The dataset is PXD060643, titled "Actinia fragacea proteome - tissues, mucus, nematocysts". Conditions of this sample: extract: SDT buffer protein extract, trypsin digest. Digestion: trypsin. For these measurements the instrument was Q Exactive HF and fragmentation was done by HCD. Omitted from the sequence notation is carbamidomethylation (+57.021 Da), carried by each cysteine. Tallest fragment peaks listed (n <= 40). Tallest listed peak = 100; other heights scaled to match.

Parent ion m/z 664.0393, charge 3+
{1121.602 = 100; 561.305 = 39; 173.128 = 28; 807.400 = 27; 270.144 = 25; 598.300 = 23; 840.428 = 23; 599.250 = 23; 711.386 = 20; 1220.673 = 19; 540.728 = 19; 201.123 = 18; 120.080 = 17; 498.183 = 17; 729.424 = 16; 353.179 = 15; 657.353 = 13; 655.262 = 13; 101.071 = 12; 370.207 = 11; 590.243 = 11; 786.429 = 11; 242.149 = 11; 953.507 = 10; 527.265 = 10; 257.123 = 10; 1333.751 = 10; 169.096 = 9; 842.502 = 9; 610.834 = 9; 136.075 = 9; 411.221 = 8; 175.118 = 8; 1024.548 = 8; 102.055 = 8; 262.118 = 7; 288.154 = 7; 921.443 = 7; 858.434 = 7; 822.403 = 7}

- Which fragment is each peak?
  y1 (175.118), y4 (527.265), y5 (598.300), y6 (711.386), y7 (840.428), y8 (953.507), y9 (1024.548), y10 (1121.602), y10^2+ (561.305), y11 (1220.673), y11^2+ (610.834), y12 (1333.751), b2 (201.123), b3 (288.154), b6 (657.353), y14-18^2+ (786.429), b3-18 (270.144), a2 (173.128), PA internal (169.096), IQ internal (242.149), QQ internal (257.123), IQQ internal (370.207), PALE internal (411.221), Q immonium (101.071), E immonium (102.055)

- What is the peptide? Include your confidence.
  ISSIQQIVPALELANTHR
P(correct): 0.99

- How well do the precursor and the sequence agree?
  The calculated m/z is 664.0409, so the error is -2.3 ppm.

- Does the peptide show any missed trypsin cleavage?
  No site was missed.